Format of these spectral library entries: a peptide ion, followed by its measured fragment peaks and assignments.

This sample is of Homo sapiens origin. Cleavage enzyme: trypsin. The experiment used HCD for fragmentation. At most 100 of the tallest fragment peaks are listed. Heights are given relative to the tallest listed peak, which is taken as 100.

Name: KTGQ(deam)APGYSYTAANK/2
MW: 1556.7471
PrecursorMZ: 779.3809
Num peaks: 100
110.071 6
120.081 6
129.102 100 y1-H2O
130.086 16 y1-NH3
136.076 16 immonium Y
147.113 27 y1
155.082 5
155.118 10
158.092 6
159.076 7
175.119 27
195.113 5
200.140 9
201.087 6
209.092 5
212.139 5 b2-H2O
213.087 9
226.118 19 internal APG
228.134 6
230.149 9 b2
235.108 6
240.135 5
243.145 7 y2-H2O
244.129 15 y2-NH3
257.161 6
258.109 5 internal GQ(deam)A
258.144 13
261.155 33 y2
262.140 6
275.172 8
286.150 8
288.118 12 internal TGQ(deam)
289.162 9
292.129 6
315.166 8 y3-NH3
318.144 10 internal PGY
324.119 30
332.192 20 y3
353.181 8
357.224 14
359.156 12 internal TGQ(deam)A
364.149 8
370.208 6
372.225 5
387.165 9
398.204 7 b4-H2O
403.228 10 y4
405.175 11 internal PGYS
416.213 8 b4
416.261 7
438.234 7
459.189 5
459.255 14 a5
469.240 6 b5-H2O
487.182 12
487.249 27 b5
504.277 20 y5
568.237 8 internal PGYSY
578.270 6 b11++
621.806 6
651.279 5
667.343 7 y6
669.290 5 internal PGYSYT
672.367 75
691.342 6
707.355 5
713.357 12
714.358 41
717.393 10
722.311 9
725.372 8
740.323 13
743.372 15
754.372 15 y7
761.344 68
762.375 5
770.375 11 precursor-H2O++
793.351 5
804.390 8 b8
811.360 11
891.421 9 b9
917.441 5 y8
926.390 9
974.461 8 y9
1053.498 7 y10-H2O
1054.485 15 b10
1071.509 67 y10
1137.523 5 b11-H2O
1142.547 13 y11
1155.531 7 b11
1199.596 6
1226.567 10 b12
1242.606 8
1268.622 5
1269.614 6 a13
1297.606 8 b13
1328.609 14 y13
1411.656 5 b14
1412.636 9 y14-NH3
1429.663 16 y14
Assignment confidence: 99%

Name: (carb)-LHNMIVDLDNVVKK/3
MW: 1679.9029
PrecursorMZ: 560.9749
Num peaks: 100
129.102 44 a1
130.086 12 y1-NH3
136.076 2
147.113 15 y1
166.061 2
169.097 3
170.093 6
175.119 4
178.134 3
183.113 5
183.149 3
185.165 3
186.124 9 internal NV-CO
187.108 2 internal VD-CO
201.124 24 internal DL-CO
207.087 2
207.160 2
212.067 4
214.119 8 internal NV
215.103 14 internal VD
217.137 4
218.096 6 internal NM-CO
223.155 5
228.171 17 internal VK
229.118 11 internal DL
230.077 13 internal DN
234.098 2
234.124 4
246.091 6 internal NM
249.134 2
251.150 18
252.109 15 internal HN
257.197 7 y2-H2O
266.161 2 a2
275.208 20 y2
284.124 2
294.156 31 b2
294.198 2 y5++
301.151 3
312.668 4
313.187 6 internal NVV
328.187 3 internal IVD
329.146 18 internal DNV
343.161 5 internal LDN
344.145 5 internal DLD
347.183 2
359.175 4 internal NMI
365.139 8
365.193 20
374.276 20 y3
380.204 6 a3
383.150 11 internal HNM
383.193 3
391.173 8 b3-NH3
397.208 3
398.220 2
408.199 100 b3
408.249 5 y7++
411.144 3
411.187 2
414.236 5
420.238 3
428.213 6 internal DNVV
442.228 5 internal LDNV
451.212 3
458.188 5 internal DLDN
468.240 7
473.345 6 y4
494.220 2
496.233 29 internal HNMI
511.245 16 a4
512.233 5
515.302 2 y9++
522.212 8 b4-NH3
529.262 3
539.240 90 b4
541.236 3
557.257 11
564.297 2
570.361 4 y5-NH3
581.322 3
587.387 17 y5
595.300 3
607.302 3
609.318 11
611.306 2
624.329 8 a5
635.297 6 b5-NH3
652.324 27 b5
656.323 3
685.389 4 y6-NH3
702.415 17 y6
710.329 8
751.392 2 b6
815.499 7 y7
823.413 5
866.417 6 b7
913.498 3 y8-NH3
930.527 14 y8
1029.601 5 y9
Assignment confidence: 99%

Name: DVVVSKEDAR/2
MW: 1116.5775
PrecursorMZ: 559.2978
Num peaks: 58
110.072 18
127.087 2
129.103 21
130.087 2
141.103 5
142.088 2
147.113 3
165.335 2
169.098 18
169.110 2
171.150 13 internal VV-CO
175.120 12 y1
186.125 4
187.092 3
187.109 69 a2
199.145 4 internal VV
203.558 2
204.135 24
215.083 3
215.104 71 b2
216.135 5 internal SK
223.111 2
240.136 6
246.157 100 y2
251.957 2
269.152 4
288.321 2
309.156 4
314.174 43 b3
315.173 3
319.162 20
320.172 16
332.137 4
337.148 3
348.168 50
350.149 5
353.179 5 y6++
355.162 50
361.185 6 y3
366.180 3
372.188 3
390.200 21
402.716 10 y7++
412.185 4
430.195 10
452.249 6 y8++
461.232 6
490.230 6 y4
522.273 3
540.281 22
618.323 15 y5
705.356 71 y6
804.426 68 y7
872.436 10 b8
903.490 25 y8
968.571 4
988.158 3
1130.833 4
Assignment confidence: 99%

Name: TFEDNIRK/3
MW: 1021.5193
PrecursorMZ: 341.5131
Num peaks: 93
110.071 3
117.018 3
120.072 4
120.081 90 immonium F
123.117 2
129.066 2
129.102 16 y1-H2O
130.086 6 y1-NH3
131.034 2
131.070 2
133.086 15
133.094 2
136.075 4
138.566 2
147.113 16 y1
156.285 2
159.113 3
163.095 2
172.017 3
174.986 3
175.097 3
175.119 11
176.107 9
177.113 3
181.060 3
186.091 2
189.002 20
191.090 3
195.123 3
196.966 3
199.070 3
201.123 2
202.028 3
203.118 5
213.645 2
213.993 6
221.108 3
221.128 63 a2
222.655 4
226.120 2
227.066 3
232.002 5
246.182 2
249.123 31 b2
250.988 10
256.004 12
257.000 3
257.159 5 y4-NH3++
259.998 5
260.908 3
261.909 3
262.920 10
264.065 34
265.673 15 y4++
266.000 2
269.994 6
273.030 10
274.018 3
277.118 10 internal FE
281.009 3
284.009 12
285.278 5
287.851 3
298.023 2
301.140 4
303.214 16 y2
304.877 10
305.860 32
313.918 4
319.141 3
322.887 100
323.187 17 y5++
323.870 95
324.022 3
345.906 3
370.194 3
378.703 58 y6-H2O++
387.709 15 y6++
400.255 4
402.244 5
406.965 4
416.296 5 y3
461.241 26 y7++
494.269 6
513.315 3 y4-NH3
517.273 12
530.339 15 y4
581.302 11
628.315 5
645.367 43 y5
774.409 29 y6
810.476 3
1012.830 4
Assignment confidence: 99%